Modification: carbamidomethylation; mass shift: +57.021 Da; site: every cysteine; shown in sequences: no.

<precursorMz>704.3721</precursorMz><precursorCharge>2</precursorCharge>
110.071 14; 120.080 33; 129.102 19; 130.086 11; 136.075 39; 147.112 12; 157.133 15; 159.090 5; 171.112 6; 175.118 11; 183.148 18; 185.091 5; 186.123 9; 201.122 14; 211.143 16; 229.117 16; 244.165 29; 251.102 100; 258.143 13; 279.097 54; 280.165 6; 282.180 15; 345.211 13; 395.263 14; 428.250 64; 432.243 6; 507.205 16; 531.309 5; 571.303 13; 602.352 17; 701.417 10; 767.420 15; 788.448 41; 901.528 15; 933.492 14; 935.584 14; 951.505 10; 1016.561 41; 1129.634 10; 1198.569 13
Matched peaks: 129.102 y1-H2O; 130.086 y1-NH3; 136.075 immonium Y; 147.112 y1; 171.112 internal VA; 201.122 internal IS; 229.117 internal ID; 244.165 y2; 251.102 a2; 258.143 internal SVA; 279.097 b2; 345.211 y3; 432.243 y4; 507.205 b4; 531.309 y5; 602.352 y6; 701.417 y7; 788.448 y8; 901.528 y9; 1016.561 y10; 1129.634 y11
Peptide call: DYIDISVAVSTPK 99%
Theoretical neutral mass: 1406.7293 Da
Mass error: +0.2 ppm
Bond coverage: 11 of 12
From protein: Dihydrolipoyllysine-residue succinyltransferase component of 2-oxoglutarate dehydrogenase complex, mitochondrial (MEDL_41700, A0A8S3TBG8)
Position in protein: 328-340
Taxon: Mytilus edulis
Measured neutral mass: 1406.730 Da
Order taken from the database: D1-Y2

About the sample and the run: Sampled organism(s): Mytilus edulis. The sample: material: digestive gland mitochondria; extract: phosphoprotein enrichment; treatment: hypoxia-reoxygenation (10 min anoxia, 15 min reoxygenation). Protease: trypsin. The instrument was Q Exactive.